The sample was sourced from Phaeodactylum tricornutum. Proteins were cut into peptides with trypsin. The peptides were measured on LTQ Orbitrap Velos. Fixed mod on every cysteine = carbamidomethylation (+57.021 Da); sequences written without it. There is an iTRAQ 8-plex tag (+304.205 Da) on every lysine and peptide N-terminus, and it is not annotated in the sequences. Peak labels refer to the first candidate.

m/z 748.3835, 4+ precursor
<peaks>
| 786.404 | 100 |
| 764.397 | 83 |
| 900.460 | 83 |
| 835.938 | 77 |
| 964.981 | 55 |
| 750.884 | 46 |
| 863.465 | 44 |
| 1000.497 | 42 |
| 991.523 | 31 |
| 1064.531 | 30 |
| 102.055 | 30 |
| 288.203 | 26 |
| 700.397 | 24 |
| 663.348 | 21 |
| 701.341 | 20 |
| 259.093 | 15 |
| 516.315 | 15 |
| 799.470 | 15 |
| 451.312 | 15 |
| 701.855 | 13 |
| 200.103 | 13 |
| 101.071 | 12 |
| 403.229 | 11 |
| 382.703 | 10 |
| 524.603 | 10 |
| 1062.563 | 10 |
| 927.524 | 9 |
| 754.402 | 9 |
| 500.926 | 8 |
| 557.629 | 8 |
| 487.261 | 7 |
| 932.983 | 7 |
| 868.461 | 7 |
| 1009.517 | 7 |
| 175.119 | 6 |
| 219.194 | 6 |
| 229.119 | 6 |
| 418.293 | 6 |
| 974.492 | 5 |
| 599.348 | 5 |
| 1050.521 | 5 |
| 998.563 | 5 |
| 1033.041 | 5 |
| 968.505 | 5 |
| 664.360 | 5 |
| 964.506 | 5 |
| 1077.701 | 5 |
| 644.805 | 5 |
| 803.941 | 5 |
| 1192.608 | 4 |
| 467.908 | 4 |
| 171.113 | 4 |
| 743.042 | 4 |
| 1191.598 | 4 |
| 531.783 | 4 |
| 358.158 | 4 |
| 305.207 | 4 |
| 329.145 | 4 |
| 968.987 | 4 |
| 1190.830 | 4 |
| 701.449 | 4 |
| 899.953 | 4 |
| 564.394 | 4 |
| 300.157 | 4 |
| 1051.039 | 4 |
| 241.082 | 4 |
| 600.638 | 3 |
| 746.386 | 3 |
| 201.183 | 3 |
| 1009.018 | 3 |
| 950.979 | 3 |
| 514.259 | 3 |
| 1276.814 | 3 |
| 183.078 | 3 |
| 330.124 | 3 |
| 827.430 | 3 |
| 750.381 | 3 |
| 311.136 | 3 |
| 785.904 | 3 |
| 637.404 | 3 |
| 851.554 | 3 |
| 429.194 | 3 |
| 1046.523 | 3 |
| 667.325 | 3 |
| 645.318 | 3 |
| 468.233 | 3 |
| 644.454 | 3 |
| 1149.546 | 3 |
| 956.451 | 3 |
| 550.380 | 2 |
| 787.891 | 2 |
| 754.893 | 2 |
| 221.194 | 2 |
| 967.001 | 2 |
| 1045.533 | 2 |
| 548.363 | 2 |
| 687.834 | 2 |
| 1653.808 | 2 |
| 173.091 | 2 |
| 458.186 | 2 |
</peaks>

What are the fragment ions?
175.119 y1 +R, 288.203 y2 +L, 403.229 y3 +D, 516.315 y4 +I, 663.348 y5 +M(ox), 764.397 y6 +T, 382.703 y6++, 863.465 y7 +V, 991.523 y8 +Q, 1062.563 y9 +A, 531.783 y9++, 1191.598 y10 +E, 644.805 b8++, 750.884 b10++ +IV, 786.404 b11++ +A, 835.938 b12++ +V, 900.460 b13++ +E, 964.981 b14++ +E, 1000.497 b15++ +A, 1064.531 b16++ +Q, 599.348 y5-CH4SO, 700.397 y6-CH4SO, 746.386 y6-H2O, 799.470 y7-CH4SO, 927.524 y8-CH4SO, 974.492 y8-NH3, 487.261 y8-H2O++, 998.563 y9-CH4SO, 1045.533 y9-NH3, 827.430 b12-NH3++, 171.113 internal VA, 200.103 internal AQ, 229.119 internal VE, 241.082 internal EE-H2O, 259.093 internal EE, 300.157 internal AVE, 311.136 internal EAQ-H2O, 329.145 internal EAQ, 358.158 internal VEE, 429.194 internal AVEE, 458.186 internal EEAQ, 101.071 immonium Q, 102.055 immonium E, 1192.608 y10 M+1

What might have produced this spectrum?
TTM(ox)ESDRFIVAVEEAQVTM(ox)IDLR
Posterior probability: 0.99

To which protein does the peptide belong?
Clathrin heavy chain linker core motif domain-containing protein (PTTT1_LOCUS16091, A0A8J9S407), residues 16 to 38.